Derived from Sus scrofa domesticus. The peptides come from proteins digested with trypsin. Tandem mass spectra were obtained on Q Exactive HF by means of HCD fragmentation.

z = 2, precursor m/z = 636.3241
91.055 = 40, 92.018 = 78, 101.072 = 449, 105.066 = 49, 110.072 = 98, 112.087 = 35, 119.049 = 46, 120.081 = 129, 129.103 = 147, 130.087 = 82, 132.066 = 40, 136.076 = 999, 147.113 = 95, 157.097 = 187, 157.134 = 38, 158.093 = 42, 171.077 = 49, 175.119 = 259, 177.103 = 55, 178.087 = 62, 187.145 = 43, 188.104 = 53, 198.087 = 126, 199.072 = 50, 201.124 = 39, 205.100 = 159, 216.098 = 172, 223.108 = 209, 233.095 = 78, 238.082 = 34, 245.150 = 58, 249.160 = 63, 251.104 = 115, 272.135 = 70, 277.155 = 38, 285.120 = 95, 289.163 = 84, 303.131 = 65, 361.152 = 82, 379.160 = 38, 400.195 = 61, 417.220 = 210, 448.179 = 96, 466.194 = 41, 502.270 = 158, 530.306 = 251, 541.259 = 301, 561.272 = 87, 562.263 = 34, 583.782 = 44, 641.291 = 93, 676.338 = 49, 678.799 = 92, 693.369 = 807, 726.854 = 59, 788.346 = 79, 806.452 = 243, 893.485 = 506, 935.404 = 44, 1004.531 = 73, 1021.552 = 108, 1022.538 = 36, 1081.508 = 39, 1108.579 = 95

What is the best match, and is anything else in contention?
YSQSIYIQNR
Confidence: 99%
Competing matches: nothing close

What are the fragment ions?
| m/z | ion |
|---|---|
| 101.072 | immonium Q |
| 112.087 | immonium R-NH3 |
| 136.076 | immonium Y |
| 158.093 | y1-NH3 |
| 175.119 | y1 |
| 188.104 | int(SQ-CO) |
| 198.087 | int(SQ-H2O) |
| 201.124 | int(SI) |
| 216.098 | int(SQ) |
| 223.108 | a2 |
| 233.095 | b2-H2O |
| 249.160 | int(IY-CO) |
| 251.104 | b2 |
| 272.135 | y2-NH3 |
| 277.155 | int(IY) |
| 285.120 | int(SQS-H2O) |
| 289.163 | y2 |
| 303.131 | int(SQS) |
| 361.152 | b3-H2O |
| 379.160 | b3 |
| 400.195 | y3-NH3 |
| 417.220 | y3 |
| 448.179 | b4-H2O |
| 466.194 | b4 |
| 502.270 | y8-H2O++ |
| 530.306 | y4 |
| 561.272 | b5-H2O |
| 676.338 | y5-NH3 |
| 693.369 | y5 |
| 806.452 | y6 |
| 893.485 | y7 |
| 1021.552 | y8 |
| 1108.579 | y9 |

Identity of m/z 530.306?
m/z: 530.306 | Ion: y4 | Description: the last 4 residues (IQNR), charge 1+

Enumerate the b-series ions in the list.
b2, b3 and b4.

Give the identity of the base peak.
The peak at m/z 136.076 is assigned to immonium Y, which represents the immonium ion of tyrosine.

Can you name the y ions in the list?
y1, y2, y3, y4, y5, y6, y7, y8 and y9.